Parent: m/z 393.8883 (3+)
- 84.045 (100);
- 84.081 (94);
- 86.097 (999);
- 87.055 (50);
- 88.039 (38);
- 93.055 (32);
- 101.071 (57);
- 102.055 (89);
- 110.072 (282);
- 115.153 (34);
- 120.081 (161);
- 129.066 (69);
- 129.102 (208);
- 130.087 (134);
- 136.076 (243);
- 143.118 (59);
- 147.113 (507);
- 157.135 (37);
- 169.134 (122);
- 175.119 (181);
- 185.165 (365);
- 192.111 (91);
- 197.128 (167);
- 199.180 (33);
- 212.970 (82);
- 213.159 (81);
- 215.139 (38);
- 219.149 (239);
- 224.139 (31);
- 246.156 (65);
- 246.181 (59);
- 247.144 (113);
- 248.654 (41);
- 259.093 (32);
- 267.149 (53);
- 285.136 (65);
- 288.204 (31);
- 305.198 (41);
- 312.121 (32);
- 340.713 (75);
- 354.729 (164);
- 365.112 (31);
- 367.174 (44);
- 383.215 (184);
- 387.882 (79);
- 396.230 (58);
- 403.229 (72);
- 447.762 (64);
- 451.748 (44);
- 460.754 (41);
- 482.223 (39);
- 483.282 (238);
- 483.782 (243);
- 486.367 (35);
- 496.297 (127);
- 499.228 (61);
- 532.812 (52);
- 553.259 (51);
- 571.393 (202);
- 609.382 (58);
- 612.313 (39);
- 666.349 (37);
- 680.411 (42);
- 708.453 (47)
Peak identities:
84.045,imm(E-H2O)
86.097,imm(L/I)
101.071,a1
102.055,imm(E)
110.072,imm(H)
175.119,y1
192.111,y3(2+)
224.139,b2-H2O
246.156,y2
248.654,y4(2+)
305.198,y5(2+)
340.713,y6(2+)
383.215,y3
387.882,precursor-H2O(3+)
396.230,y7-H2O(2+)
460.754,y8-H2O(2+)
482.223,b4-H2O
496.297,y4
553.259,b5-H2O
609.382,y5
666.349,b6-H2O
Top hit: QLEEALLHAR
Confidence: confident, 99%
Mods: none
Monoisotopic mass: 1178.6408 Da
Precursor mass error: +1.9 ppm
Backbone bonds with an ion: 6 of 9
Protein's organism: Bos taurus
Neutral mass: 1178.643 Da
Residues whose order the peaks leave open: Q1-E4

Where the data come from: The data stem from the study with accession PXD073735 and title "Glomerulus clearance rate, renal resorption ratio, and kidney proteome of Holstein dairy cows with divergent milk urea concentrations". The sample comes from Bos taurus. Recorded for this sample: strain: German Holstein; material: kidney cortex and medulla; medium: total mixed ration, 15% crude protein. Protease for the digest: trypsin. Tandem mass spectra were obtained on Q Exactive HF.